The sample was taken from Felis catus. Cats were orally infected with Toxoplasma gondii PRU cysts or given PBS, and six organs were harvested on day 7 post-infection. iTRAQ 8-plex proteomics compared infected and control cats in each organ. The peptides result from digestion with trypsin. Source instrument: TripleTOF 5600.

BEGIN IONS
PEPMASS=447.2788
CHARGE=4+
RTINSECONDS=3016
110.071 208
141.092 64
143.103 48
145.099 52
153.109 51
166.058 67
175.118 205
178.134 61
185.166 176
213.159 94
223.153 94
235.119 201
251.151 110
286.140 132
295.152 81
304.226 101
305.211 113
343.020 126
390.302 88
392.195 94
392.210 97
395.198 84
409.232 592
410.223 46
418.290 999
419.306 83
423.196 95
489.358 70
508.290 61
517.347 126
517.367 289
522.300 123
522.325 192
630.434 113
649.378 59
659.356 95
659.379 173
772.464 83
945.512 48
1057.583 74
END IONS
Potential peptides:
  (itraq8)-LVLVLGDLHIPHR | 99%
Modified residues: an iTRAQ 8-plex tag on the N-terminus; Error: -4.0 ppm; Matched intensity: 71%; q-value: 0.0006; Neutral mass: 1785.086 Da; Order not fixed by the main ion series: L3-V4, L5-D7, P11-H12
Marked peaks:
* 175.118 = y_1
* 409.232 = y_3
* 522.325 = y_4
* 659.379 = y_5
* 772.464 = y_6
* 1057.583 = y_9
* 418.290 = b_1
* 517.367 = b_2
* 295.152 = y_2-NH3
* 392.210 = y_3-NH3
* 390.302 = a_1
* 185.166 = internal VL-CO
* 213.159 = internal VL
* 235.119 = internal PH
* 251.151 = internal LH
* 286.140 = internal LGD
* 423.196 = internal GDLH
* 110.071 = immonium H
* 305.211 = cleaved tag